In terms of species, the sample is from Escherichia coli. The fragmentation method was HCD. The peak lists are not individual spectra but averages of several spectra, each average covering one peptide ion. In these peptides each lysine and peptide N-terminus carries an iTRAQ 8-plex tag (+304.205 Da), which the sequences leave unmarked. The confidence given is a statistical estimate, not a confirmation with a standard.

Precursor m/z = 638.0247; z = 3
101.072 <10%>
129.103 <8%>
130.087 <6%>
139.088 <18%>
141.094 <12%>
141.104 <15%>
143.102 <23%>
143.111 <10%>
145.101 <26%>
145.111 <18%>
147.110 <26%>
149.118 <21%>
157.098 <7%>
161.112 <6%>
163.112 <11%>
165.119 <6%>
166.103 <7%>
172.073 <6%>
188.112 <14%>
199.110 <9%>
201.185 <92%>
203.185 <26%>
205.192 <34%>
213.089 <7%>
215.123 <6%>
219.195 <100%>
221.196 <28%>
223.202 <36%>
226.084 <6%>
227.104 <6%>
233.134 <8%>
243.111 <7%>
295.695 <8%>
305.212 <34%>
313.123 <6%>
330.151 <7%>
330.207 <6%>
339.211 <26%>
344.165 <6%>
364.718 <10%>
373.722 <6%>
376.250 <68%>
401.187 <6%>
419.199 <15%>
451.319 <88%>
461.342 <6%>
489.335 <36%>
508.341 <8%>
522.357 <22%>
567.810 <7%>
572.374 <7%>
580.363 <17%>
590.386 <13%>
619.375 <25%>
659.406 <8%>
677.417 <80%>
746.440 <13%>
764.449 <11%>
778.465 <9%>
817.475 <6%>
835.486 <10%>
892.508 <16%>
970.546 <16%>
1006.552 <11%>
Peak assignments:
y1+: 451.319
y2+: 580.363
y3++: 339.211
y4+: 778.465
b1+: 376.250
b2+: 489.335
b3+: 590.386
b4+: 677.417
b5+: 764.449
b6+: 835.486
b7+: 892.508
b8+: 1006.552
y3-H2O++: 330.207
b3-H2O+: 572.374
b4-H2O+: 659.406
b5-H2O+: 746.440
b6-H2O+: 817.475
a2+: 461.342
AGN internal: 243.111
immonium Q: 101.072
whole tag: 305.212
Plausible peptides:
* AITSSAGNQTPEK, 99%
Mods: only the fixed ones
Elemental formula: C67[13C]14H138N22[15N]2O28
Calculated mass: 1911.0523 Da
Explained intensity: 39%
Cleavages seen: 12 of 12
Protein match: Pyrimidine-specific ribonucleoside hydrolase RihA (rihA, P41409)
Organism: Escherichia coli
Order not shown by the fragments: none